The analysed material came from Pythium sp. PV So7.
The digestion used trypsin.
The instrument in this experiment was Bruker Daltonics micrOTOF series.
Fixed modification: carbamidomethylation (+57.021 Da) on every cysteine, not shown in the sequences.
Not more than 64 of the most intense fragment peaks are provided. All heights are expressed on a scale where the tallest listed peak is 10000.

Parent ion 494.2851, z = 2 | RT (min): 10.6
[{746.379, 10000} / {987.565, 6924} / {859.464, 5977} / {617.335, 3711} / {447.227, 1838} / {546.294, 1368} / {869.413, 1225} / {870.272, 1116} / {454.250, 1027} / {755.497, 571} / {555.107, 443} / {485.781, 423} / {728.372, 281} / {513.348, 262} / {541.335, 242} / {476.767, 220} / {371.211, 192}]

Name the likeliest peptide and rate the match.
KIEAVGSQR 99%

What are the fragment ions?
447.227 (y4); 541.335 (b5); 546.294 (y5); 617.335 (y6); 728.372 (y7-H2O); 746.379 (y7); 859.464 (y8)

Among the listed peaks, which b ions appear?
b5.

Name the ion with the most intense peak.
The annotation at m/z 746.379 is y7, which stands for the last 7 residues (EAVGSQR), charge 1+.

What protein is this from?
Peptidyl-prolyl cis-trans isomerase (P43SY_004332, A0AAD5LTR3, Pythium insidiosum), residues 148 to 156.